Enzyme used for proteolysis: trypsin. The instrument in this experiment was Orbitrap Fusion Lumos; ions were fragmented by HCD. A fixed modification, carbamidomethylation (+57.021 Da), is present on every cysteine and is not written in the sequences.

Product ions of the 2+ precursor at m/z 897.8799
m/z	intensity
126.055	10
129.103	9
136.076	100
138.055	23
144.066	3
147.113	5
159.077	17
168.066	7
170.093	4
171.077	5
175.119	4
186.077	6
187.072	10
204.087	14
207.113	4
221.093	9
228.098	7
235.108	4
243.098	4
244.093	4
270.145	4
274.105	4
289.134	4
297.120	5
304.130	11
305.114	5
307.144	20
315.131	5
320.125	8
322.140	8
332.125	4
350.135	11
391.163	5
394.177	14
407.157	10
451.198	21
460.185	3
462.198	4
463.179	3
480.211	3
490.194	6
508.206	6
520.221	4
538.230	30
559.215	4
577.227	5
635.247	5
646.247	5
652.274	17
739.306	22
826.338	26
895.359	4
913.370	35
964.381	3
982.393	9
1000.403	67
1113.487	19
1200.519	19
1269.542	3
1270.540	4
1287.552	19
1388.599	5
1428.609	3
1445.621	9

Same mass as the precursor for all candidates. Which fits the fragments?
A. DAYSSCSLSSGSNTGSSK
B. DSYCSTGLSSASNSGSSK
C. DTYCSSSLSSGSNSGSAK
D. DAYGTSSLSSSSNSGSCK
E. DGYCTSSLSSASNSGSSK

Candidate D. b and y ion matches: 4 for A, 1 for B, 1 for C, 19 for D and 1 for E.

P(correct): 0.99
Peaks accounted for: y1-18 at 129.103 | imm(Y) at 136.076 | y1 at 147.113 | a2 at 159.077 | b2 at 187.072 | AY-28 internal at 207.113 | YG internal at 221.093 | AY internal at 235.108 | y2-18 at 289.134 | y2 at 307.144 | a3 at 322.140 | b3-18 at 332.125 | b3 at 350.135 | y3 at 394.177 | b4 at 407.157 | y4 at 451.198 | a5 at 480.211 | b5-18 at 490.194 | b5 at 508.206 | y5-18 at 520.221 | y5 at 538.230 | b6-18 at 577.227 | y6-17 at 635.247 | y6 at 652.274 | y7 at 739.306 | y8 at 826.338 | y9-18 at 895.359 | y9 at 913.370 | y10-18 at 982.393 | y10 at 1000.403 | y11 at 1113.487 | y12 at 1200.519 | y13-18 at 1269.542 | y13-18 iso1 at 1270.540 | y13 at 1287.552 | y14 at 1388.599 | y15 at 1445.621